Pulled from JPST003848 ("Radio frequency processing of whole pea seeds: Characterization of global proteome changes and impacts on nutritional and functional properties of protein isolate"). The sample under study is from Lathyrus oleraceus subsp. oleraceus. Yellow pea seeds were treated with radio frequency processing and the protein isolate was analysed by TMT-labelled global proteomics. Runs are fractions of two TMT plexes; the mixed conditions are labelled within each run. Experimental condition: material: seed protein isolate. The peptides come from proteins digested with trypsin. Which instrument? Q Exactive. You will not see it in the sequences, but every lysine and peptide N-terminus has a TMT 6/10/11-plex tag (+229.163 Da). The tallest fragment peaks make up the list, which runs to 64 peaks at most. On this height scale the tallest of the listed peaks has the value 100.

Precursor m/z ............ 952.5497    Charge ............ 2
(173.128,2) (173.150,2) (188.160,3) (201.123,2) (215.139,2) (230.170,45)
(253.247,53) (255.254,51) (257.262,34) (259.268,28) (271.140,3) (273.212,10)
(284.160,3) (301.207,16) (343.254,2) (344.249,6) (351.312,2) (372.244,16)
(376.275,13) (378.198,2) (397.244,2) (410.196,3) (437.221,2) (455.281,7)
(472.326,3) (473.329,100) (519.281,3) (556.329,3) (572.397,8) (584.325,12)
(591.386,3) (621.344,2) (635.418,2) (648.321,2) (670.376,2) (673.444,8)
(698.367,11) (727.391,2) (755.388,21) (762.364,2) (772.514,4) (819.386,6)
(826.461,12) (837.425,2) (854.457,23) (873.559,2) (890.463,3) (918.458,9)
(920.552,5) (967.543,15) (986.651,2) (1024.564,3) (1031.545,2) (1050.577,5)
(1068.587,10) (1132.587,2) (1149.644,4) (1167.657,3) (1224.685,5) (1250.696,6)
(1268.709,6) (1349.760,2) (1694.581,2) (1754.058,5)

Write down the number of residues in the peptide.
Residue count: 14.

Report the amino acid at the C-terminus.
That is lysine (K).

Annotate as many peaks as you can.
y1 +K at 376.275; y2 +P at 473.329; y3 +V at 572.397; y4 +T at 673.444; y5 +V at 772.514; y6 +T at 873.559; y7 +L at 986.651; b1 +A at 301.207; b2 +A at 372.244; b3 +M[+15.9949] at 519.281; b4 +E at 648.321; b5 +N at 762.364; b6 +G at 819.386; b7 +V at 918.458; b8 +L at 1031.545; b9 +T at 1132.587; b3-CH4SO at 455.281; b4-CH4SO at 584.325; b5-CH4SO at 698.367; b6-CH4SO at 755.388; b7-CH4SO at 854.457; b8-CH4SO at 967.543; b9-CH4SO at 1068.587; b10-CH4SO at 1167.657; b11-CH4SO at 1268.709; a1 at 273.212; a2 at 344.249; a7 at 890.463; p-CH4SO++ at 920.552; int NGV at 271.140; int VTVP at 397.244; cleaved tag at 230.170

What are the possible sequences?
AAM[+15.9949]ENGVLTVTVPK
Posterior probability: 98%

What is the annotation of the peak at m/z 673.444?
At m/z 673.444 the ion is y4, which denotes the last 4 residues (TVPK), charge 1+.